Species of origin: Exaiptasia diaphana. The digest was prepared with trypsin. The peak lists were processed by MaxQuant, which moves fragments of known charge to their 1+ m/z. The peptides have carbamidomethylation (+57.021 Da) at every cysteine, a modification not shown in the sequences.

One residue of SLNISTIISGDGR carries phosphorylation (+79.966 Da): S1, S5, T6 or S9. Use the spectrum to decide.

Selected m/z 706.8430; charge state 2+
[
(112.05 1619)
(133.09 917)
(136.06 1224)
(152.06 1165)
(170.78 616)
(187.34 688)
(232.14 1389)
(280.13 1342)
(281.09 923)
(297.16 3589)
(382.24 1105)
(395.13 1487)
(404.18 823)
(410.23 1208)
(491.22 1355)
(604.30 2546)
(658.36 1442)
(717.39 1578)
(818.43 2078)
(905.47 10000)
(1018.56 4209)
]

The modified site is S1, giving S[Phospho]LNISTIISGDGR. When tested against b3 at 395.13, y9 at 905.47 and y10 at 1018.56, the placement at S1 holds and the placement at S5 does not. y8 at 818.43, y9 at 905.47 and y10 at 1018.56 can be matched with the modification on S1, but not with it on T6. Evidence: y6 at 604.30, y9 at 905.47 and y10 at 1018.56. Fits S1. Does not fit S9.

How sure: 0.99
Peak annotations: 905.47: y9, 1018.56: y10, 297.16: b3-H3PO4, 604.30: y6, 818.43: y8, 717.39: y7, 395.13: b3, 232.14: y2, 491.22: y5, 410.23: b4-H3PO4, 281.09: b2